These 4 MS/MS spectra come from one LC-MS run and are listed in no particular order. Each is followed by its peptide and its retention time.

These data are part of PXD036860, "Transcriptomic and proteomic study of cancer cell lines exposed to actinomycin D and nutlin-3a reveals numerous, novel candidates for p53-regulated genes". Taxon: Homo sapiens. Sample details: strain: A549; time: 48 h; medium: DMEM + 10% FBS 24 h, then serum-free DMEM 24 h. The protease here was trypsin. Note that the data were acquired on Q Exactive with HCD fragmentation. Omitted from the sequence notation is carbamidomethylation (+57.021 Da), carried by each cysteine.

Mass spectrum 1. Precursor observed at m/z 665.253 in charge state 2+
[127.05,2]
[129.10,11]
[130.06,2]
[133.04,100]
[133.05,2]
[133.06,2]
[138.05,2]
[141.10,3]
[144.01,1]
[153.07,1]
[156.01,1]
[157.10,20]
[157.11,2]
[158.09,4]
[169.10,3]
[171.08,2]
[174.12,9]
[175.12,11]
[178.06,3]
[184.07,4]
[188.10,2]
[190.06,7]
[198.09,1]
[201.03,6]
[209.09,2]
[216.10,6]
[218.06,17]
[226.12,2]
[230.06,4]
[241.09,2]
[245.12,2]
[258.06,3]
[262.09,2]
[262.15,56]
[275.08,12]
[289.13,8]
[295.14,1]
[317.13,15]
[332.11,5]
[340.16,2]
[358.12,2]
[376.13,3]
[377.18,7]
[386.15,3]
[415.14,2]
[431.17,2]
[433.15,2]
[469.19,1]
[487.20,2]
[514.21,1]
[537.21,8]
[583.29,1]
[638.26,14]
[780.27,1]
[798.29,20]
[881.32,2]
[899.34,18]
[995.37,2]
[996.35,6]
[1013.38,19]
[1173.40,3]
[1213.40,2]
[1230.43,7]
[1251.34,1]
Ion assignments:
175.12,y1 +R
262.15,y2 +S
377.18,y3 +D
537.21,y4 +C
638.26,y5 +T
798.29,y6 +C
899.34,y7 +T
1013.38,y8 +N
1173.40,y9 +C
1230.43,y10 +G
157.10,b2 +VG
317.13,b3 +C
431.17,b4 +N
157.11,y1-H2O
158.09,y1-NH3
245.12,y2-NH3
881.32,y7-H2O
995.37,y8-H2O
996.35,y8-NH3
1213.40,y10-NH3
514.21,b5-H2O
129.10,a2
289.13,a3
188.10,internal NT-CO
190.06,internal GC-CO
198.09,internal NT-H2O
216.10,internal NT
218.06,internal GC
275.08,internal CN
332.11,internal GCN
358.12,internal CNT-H2O
376.13,internal CNT
433.15,internal GCNT
133.04,immonium C(cam)
Suggested sequence: VGCNTCTCDSR
Assignment confidence: 0.99
Runners-up: none close
Retention time: 10.4 min

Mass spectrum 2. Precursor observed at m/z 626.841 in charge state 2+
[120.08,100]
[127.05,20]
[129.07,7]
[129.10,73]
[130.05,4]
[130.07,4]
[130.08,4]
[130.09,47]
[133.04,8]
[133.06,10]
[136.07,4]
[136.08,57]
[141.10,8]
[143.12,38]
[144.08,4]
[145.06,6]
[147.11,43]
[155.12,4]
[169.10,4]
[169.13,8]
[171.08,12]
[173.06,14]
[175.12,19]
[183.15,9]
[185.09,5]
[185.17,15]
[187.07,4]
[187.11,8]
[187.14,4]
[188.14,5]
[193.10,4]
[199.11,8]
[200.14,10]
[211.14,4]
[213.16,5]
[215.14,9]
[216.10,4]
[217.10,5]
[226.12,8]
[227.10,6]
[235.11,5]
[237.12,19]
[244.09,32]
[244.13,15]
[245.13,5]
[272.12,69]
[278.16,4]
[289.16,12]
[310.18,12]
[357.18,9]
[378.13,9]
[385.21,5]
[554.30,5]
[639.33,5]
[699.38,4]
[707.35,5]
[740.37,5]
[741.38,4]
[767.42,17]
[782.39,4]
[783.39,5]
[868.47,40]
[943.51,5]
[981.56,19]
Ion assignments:
147.11,y1 +K
310.18,y2 +Y
554.30,y4 +PF
767.42,y6 +GR
868.47,y7 +T
981.56,y8 +L
173.06,b2 +GD
272.12,b3 +V
385.21,b4 +L
699.38,b7 +TGR
943.51,b9 +PF
129.10,y1-H2O
130.09,y1-NH3
145.06,a2
244.13,a3
185.17,internal VL-CO
187.14,internal LT-CO
213.16,internal VL
215.14,internal LT
245.13,internal PF
120.08,immonium F
136.08,immonium Y
Suggested sequence: GDVLTGRPFYK
Assignment confidence: 0.99
Runners-up: none close
Retention time: 43.4 min

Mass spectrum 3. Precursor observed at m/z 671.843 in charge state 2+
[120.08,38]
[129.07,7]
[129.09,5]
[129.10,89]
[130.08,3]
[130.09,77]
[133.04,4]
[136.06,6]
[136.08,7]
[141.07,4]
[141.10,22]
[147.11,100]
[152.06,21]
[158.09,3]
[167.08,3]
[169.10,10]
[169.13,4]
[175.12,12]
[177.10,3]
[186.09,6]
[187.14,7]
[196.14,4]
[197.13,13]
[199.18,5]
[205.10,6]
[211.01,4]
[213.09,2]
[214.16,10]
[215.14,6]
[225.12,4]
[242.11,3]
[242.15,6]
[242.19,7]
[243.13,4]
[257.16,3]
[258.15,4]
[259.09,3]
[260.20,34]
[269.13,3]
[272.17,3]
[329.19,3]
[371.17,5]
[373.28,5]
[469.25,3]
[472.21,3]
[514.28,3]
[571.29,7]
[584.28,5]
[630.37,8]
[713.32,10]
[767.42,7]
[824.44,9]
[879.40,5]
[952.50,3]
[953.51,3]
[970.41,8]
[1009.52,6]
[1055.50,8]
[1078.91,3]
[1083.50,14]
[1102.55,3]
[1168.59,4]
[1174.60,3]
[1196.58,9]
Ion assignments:
147.11,y1 +K
260.20,y2 +L
373.28,y3 +L
630.37,y5 +PC
1174.60,y10
169.10,b2 +AP
469.25,b5 +SGR
584.28,b6 +D
713.32,b7 +E
970.41,b9 +PC
1083.50,b10 +L
1196.58,b11 +L
129.10,y1-H2O
130.09,y1-NH3
242.19,y2-H2O
141.10,a2
1055.50,a10
1168.59,a11
242.11,internal PSG
371.17,internal PCL
133.04,immonium C(cam)
Suggested sequence: APSGRDEPCLLK
Assignment confidence: 0.99
Runners-up: none close
Apparently also in the isolation window: FGQGGAGPVGGQGPR [z=2] - y1 175.12, b2 205.10, y2 272.17, y3 329.19, y6 571.29, y8 767.42, y9 824.44, y11 952.50, y12 1009.52
Retention time: 21.4 min

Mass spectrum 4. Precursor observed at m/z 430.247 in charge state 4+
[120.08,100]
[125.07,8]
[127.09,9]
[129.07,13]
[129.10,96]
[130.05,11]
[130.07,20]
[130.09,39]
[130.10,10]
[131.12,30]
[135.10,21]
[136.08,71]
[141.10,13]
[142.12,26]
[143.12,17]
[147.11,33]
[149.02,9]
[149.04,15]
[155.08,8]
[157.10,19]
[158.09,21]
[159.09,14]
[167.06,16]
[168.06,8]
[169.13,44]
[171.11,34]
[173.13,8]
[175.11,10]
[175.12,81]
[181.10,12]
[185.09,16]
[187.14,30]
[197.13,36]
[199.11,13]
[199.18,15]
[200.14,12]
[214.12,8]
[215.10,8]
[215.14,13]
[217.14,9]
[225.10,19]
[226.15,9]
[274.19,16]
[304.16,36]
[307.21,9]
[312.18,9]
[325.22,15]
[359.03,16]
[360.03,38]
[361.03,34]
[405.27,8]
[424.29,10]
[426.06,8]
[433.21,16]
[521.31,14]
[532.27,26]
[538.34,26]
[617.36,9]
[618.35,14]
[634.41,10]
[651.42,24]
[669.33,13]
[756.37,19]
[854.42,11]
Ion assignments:
175.12,y1 +R
304.16,y2 +E
433.21,y3 +E
532.27,y4 +V
669.33,y5 +H
756.37,y6 +S
226.15,b2 +KP
325.22,b3 +V
424.29,b4 +V
538.34,b5 +N
651.42,b6 +I
158.09,y1-NH3
307.21,b3-H2O
521.31,b5-NH3
Suggested sequence: KPVVNIITPSHVEER
Assignment confidence: 0.99
Runners-up: none close
Retention time: 34.4 min